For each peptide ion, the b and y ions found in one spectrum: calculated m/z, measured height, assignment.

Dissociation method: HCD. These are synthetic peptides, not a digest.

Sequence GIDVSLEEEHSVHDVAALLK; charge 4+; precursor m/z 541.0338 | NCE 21
147.11 [1] "y1"
171.11 [15] "b2"
187.14 [1] "y3++"
260.20 [1] "y2"
286.14 [6] "b3"
385.21 [1] "b4"
433.76 [1] "y8++"
472.24 [1] "b5"
526.27 [2] "y14+++"
563.97 [4] "y15+++"
592.98 [23] "y16+++"
595.34 [1] "y11++"
626.00 [12] "y17+++"
659.86 [1] "y12++"
664.34 [100] "y18+++"
724.38 [2] "y13++"
788.90 [3] "y14++"
845.44 [2] "y15++"
888.96 [6] "y16++"

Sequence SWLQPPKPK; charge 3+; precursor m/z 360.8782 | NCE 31
147.11 [5] "y1"
244.17 [19] "y2"
274.12 [18] "b2"
283.69 [13] "y5++"
372.26 [5] "y3"
387.20 [1] "b3"
469.31 [13] "y4"
566.37 [100] "y5"
694.42 [1] "y6"
807.51 [1] "y7"

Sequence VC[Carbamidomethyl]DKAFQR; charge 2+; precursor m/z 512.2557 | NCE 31
175.12 [17] "y1"
260.11 [16] "b2"
303.18 [2] "y2"
325.19 [8] "y5++"
375.13 [4] "b3"
382.71 [7] "y6++"
450.25 [8] "y3"
462.72 [100] "y7++"
521.28 [36] "y4"
649.38 [22] "y5"
764.40 [57] "y6"
924.44 [14] "y7"

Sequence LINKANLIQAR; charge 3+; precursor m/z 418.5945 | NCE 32
175.12 [24] "y1"
227.18 [12] "b2"
244.15 [2] "y4++"
246.16 [15] "y2"
327.70 [1] "b6++"
341.22 [4] "b3"
374.21 [81] "y3"
457.28 [24] "y8++"
469.31 [2] "b4"
487.30 [56] "y4"
514.30 [22] "y9++"
540.35 [6] "b5"
570.85 [6] "y10++"
600.38 [22] "y5"
654.39 [17] "b6"
714.43 [71] "y6"
767.48 [11] "b7"
785.46 [100] "y7"
913.56 [10] "y8"
1027.60 [2] "y9"

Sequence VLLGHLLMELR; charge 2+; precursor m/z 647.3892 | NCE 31
175.12 [24] "y1"
213.16 [97] "b2"
288.20 [60] "y2"
456.26 [50] "y7++"
484.77 [42] "y8++"
520.32 [18] "b5"
541.31 [73] "y9++"
548.29 [17] "y4"
597.85 [53] "y10++"
661.37 [67] "y5"
774.45 [100] "y6"
911.51 [25] "y7"
968.53 [92] "y8"
1081.62 [72] "y9"

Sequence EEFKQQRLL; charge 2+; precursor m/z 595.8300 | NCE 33
132.10 [2] "y1"
245.19 [3] "y2"
259.09 [33] "b2"
393.25 [19] "y6++"
401.29 [12] "y3"
406.16 [3] "b3"
466.79 [39] "y7++"
473.74 [10] "b7++"
529.35 [41] "y4"
530.28 [11] "b8++"
531.31 [6] "y8++"
534.26 [1] "b4"
657.40 [100] "y5"
662.31 [4] "b5"
785.50 [43] "y6"
790.37 [1] "b6"
932.57 [34] "y7"
946.47 [1] "b7"
1059.56 [1] "b8"
1061.61 [2] "y8"